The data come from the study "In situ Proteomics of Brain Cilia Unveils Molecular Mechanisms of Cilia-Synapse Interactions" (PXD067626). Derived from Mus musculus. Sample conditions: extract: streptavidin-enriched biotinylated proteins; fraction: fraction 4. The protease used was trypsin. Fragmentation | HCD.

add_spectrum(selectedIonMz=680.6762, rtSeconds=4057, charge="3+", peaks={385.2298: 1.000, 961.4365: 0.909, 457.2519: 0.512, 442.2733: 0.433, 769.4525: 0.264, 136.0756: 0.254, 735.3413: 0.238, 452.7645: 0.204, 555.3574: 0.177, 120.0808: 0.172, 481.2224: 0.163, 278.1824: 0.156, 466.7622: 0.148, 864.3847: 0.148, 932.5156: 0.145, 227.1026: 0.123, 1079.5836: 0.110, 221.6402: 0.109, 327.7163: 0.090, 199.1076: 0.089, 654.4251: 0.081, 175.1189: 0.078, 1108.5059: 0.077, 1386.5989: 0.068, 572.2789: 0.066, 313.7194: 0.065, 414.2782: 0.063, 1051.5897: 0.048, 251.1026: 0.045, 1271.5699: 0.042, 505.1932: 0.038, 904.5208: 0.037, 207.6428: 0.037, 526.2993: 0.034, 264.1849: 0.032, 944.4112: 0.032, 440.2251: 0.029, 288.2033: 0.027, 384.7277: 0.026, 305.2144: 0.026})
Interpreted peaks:
m/z 175.1189: y1
m/z 457.2519: y4
m/z 572.2789: y5
m/z 735.3413: y6
m/z 864.3847: y7
m/z 961.4365: y8
m/z 481.2224: y8++
m/z 1108.5059: y9
m/z 1271.5699: y10
m/z 1386.5989: y11
m/z 442.2733: b1
m/z 221.6402: b1++
m/z 555.3574: b2
m/z 278.1824: b2++
m/z 654.4251: b3
m/z 327.7163: b3++
m/z 769.4525: b4
m/z 385.2298: b4++
m/z 932.5156: b5
m/z 466.7622: b5++
m/z 1079.5836: b6
m/z 440.2251: y4-NH3
m/z 944.4112: y8-NH3
m/z 414.2782: a1
m/z 904.5208: a5
m/z 1051.5897: a6
m/z 199.1076: int PE-CO
m/z 227.1026: int PE
m/z 505.1932: int PEYD
m/z 120.0808: F immonium
m/z 136.0756: Y immonium
m/z 305.2144: cleaved tag
Leading candidate: [TMTpro]-HLVDYFPEYDGPQR (firm)
Modifications: a TMTpro tag on the N-terminus | Chemical formula: C88[13C]7H135N21[15N]2O27 | Calculated monoisotopic mass: 2039.0073 Da | Error: -0.3 ppm | Bonds covered: 11 of 13 | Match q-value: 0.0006 | Taxon: Mus musculus | Stretches of unproven order: G11-Q13